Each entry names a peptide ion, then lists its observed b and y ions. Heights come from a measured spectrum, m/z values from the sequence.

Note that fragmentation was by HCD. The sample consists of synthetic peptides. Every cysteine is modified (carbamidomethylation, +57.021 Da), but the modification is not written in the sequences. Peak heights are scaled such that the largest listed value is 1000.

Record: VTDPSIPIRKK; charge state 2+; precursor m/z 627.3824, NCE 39
147.11 ... 66 [y(1)]
201.12 ... 85 [b(2)]
275.21 ... 14 [y(2)]
316.15 ... 28 [b(3)]
321.23 ... 53 [y(5)^2]
377.77 ... 13 [y(6)^2]
413.20 ... 13 [b(4)]
431.31 ... 30 [y(3)]
469.81 ... 86 [y(8)^2]
500.24 ... 14 [b(5)]
544.39 ... 37 [y(4)]
641.45 ... 1000 [y(5)]
754.53 ... 131 [y(6)]
823.46 ... 53 [b(8)]
841.56 ... 254 [y(7)]
938.61 ... 694 [y(8)]
1053.64 ... 64 [y(9)]
1154.69 ... 23 [y(10)]

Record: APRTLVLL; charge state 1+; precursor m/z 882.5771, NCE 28
325.20 ... 436 [b(3)]
426.25 ... 167 [b(4)]
638.40 ... 344 [b(6)]
714.49 ... 982 [y(6)]
751.48 ... 1000 [b(7)]

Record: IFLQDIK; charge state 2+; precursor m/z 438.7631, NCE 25
147.11 ... 39 [y(1)]
260.20 ... 183 [y(2)]
261.16 ... 291 [b(2)]
308.69 ... 11 [y(5)^2]
374.24 ... 21 [b(3)]
375.22 ... 53 [y(3)]
382.22 ... 35 [y(6)^2]
502.30 ... 5 [b(4)]
503.28 ... 116 [y(4)]
616.37 ... 1000 [y(5)]
730.41 ... 2 [b(6)]
763.43 ... 584 [y(6)]

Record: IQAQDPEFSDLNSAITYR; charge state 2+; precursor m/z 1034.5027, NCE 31
175.12 ... 99 [y(1)]
242.15 ... 849 [b(2)]
313.19 ... 323 [b(3)]
338.18 ... 75 [y(2)]
439.23 ... 281 [y(3)]
441.25 ... 57 [b(4)]
552.31 ... 97 [y(4)]
556.27 ... 138 [b(5)]
623.35 ... 74 [y(5)]
643.82 ... 6 [y(11)^2]
710.38 ... 123 [y(6)]
756.87 ... 118 [y(13)^2]
782.37 ... 17 [b(7)]
814.38 ... 16 [y(14)^2]
824.43 ... 152 [y(7)]
929.44 ... 22 [b(8)]
937.51 ... 248 [y(8)]
1016.47 ... 8 [b(9)]
1052.54 ... 149 [y(9)]
1139.57 ... 329 [y(10)]
1286.64 ... 216 [y(11)]
1415.68 ... 77 [y(12)]
1512.73 ... 1000 [y(13)]
1627.76 ... 169 [y(14)]
1629.78 ... 43 [b(15)]
1755.82 ... 35 [y(15)]
1826.86 ... 81 [y(16)]

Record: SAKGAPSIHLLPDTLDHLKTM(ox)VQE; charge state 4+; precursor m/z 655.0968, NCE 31
148.06 ... 261 [y(1)]
159.08 ... 156 [b(2)]
276.12 ... 205 [y(2)]
287.17 ... 56 [b(3)]
344.19 ... 65 [b(4)]
375.19 ... 39 [y(3)]
415.23 ... 211 [b(5)]
425.23 ... 1000 [b(9)^2]
481.77 ... 697 [b(10)^2]
501.26 ... 75 [y(8)^2]
512.28 ... 24 [b(6)]
522.22 ... 27 [y(4)]
538.32 ... 501 [b(11)^2]
585.31 ... 110 [b(17)^3]
599.31 ... 113 [b(7)]
623.01 ... 38 [b(18)^3]
636.00 ... 75 [y(16)^3]
644.36 ... 170 [b(13)^2]
665.84 ... 112 [y(11)^2]
694.88 ... 86 [b(14)^2]
712.40 ... 404 [b(8)]
735.05 ... 80 [y(19)^3]
748.40 ... 102 [b(21)^3]
751.37 ... 134 [y(6)]
771.88 ... 303 [y(13)^2]
777.74 ... 128 [y(21)^3]
781.42 ... 103 [b(22)^3]
808.94 ... 111 [b(16)^2]
820.44 ... 98 [y(22)^3]
828.42 ... 142 [y(14)^2]
849.46 ... 61 [b(9)]
864.45 ... 92 [y(7)]
877.47 ... 55 [b(17)^2]
884.96 ... 80 [y(15)^2]
953.49 ... 61 [y(16)^2]
962.54 ... 34 [b(10)]
1001.51 ... 54 [y(8)]
1075.63 ... 87 [b(11)]
1116.54 ... 55 [y(9)]
1330.67 ... 26 [y(11)]
1542.75 ... 30 [y(13)]